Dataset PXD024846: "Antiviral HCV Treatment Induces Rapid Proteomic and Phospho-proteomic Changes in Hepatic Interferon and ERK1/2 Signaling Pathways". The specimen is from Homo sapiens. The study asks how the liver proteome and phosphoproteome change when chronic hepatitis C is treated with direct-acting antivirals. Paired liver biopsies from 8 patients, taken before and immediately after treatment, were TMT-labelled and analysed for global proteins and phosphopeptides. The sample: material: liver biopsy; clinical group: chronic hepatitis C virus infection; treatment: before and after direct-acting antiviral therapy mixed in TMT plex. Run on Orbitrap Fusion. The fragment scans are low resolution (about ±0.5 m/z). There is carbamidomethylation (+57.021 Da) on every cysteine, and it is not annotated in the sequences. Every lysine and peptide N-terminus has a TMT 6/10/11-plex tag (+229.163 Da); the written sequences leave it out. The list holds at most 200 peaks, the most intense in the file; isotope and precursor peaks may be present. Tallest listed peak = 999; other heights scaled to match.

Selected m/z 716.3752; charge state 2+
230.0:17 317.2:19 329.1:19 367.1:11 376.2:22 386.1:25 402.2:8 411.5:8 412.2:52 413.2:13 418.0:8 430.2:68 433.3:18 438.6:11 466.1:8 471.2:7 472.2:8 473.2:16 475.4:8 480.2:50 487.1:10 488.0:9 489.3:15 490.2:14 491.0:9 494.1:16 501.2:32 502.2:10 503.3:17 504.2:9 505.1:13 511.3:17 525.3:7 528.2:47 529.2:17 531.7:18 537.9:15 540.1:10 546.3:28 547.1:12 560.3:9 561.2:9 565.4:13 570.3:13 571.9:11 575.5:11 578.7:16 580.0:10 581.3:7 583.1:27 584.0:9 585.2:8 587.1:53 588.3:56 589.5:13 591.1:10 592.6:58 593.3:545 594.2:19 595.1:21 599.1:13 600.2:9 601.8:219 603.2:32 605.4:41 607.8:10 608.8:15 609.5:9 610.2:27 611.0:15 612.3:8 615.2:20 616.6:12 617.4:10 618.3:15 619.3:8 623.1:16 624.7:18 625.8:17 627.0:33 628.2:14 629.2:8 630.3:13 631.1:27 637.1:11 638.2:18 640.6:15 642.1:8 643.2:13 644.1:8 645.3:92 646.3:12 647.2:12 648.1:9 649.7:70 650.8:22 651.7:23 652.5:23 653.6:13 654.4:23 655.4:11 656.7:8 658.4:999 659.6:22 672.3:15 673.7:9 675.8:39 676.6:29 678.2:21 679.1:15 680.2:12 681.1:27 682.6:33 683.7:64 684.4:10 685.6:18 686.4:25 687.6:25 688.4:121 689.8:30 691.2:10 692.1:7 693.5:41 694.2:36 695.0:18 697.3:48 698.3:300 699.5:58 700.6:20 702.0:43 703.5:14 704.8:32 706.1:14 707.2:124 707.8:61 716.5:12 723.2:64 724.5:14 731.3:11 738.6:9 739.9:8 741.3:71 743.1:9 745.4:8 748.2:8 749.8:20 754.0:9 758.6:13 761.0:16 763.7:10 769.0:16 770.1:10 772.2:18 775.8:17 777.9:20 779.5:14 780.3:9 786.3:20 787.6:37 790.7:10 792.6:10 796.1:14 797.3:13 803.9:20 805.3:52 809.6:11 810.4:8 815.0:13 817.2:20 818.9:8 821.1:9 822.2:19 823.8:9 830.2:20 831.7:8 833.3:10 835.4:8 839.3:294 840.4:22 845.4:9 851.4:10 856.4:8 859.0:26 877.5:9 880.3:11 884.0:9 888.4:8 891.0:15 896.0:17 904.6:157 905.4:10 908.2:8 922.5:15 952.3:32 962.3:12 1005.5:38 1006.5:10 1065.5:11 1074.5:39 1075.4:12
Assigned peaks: 430.2 (y4-H3PO4) | 480.2 (b2) | 528.2 (y4) | 593.3 (b3) | 594.2 (b3 M+1) | 601.8 (b9-H3PO4++) | 610.2 (y5-NH3) | 707.2 (parent-H2O++) | 741.3 (y7-H3PO4) | 839.3 (y7) | 840.4 (y7 M+1) | 904.6 (b6) | 905.4 (b6 M+1) | 952.3 (y8) | 1005.5 (b7) | 1006.5 (b7 M+1) | 1074.5 (b8-H3PO4) | 1075.4 (b8-H3PO4 M+1)
Proposed peptides:
* HLIPDVTS(ph)QL - 0.98
Modifications: phosphorylation on S8
Elemental formula: C58[13C]4H104N14[15N]O21P
Precursor error: -1.0 ppm
Explained intensity: 28%
Bond coverage: 4 of 9